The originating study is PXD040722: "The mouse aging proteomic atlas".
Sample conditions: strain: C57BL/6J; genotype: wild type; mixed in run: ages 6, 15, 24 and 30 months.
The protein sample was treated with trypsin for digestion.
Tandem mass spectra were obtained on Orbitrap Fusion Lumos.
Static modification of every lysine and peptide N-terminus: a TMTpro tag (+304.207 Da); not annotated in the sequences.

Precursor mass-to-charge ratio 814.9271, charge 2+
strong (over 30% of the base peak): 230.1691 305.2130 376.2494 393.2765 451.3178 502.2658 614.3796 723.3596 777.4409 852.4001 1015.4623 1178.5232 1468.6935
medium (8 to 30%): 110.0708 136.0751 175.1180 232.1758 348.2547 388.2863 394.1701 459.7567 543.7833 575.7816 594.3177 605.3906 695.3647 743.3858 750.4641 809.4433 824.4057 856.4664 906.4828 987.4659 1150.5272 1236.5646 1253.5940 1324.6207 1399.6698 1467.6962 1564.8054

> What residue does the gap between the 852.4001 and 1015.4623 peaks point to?
Delta = 163.0622; match: tyrosine (Y) (residue mass 163.0633).

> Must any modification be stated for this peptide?
Yes, it has dioxidation on W2.

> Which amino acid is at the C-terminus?
K = lysine.

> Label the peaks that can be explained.
* 451.32 = y1
* 614.38 = y2
* 777.44 = y3
* 906.48 = y4
* 1253.59 = y6
* 376.25 = b1
* 594.32 = b2
* 723.36 = b3
* 852.40 = b4
* 1015.46 = b5
* 1178.52 = b6
* 1236.56 = y6-NH3
* 348.25 = a1
* 695.36 = a3
* 824.41 = a4
* 987.47 = a5
* 1150.53 = a6
* 136.08 = Y immonium
* 305.21 = whole tag

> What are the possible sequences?
AW(diox)EEYYK
Confidence: strong, 90%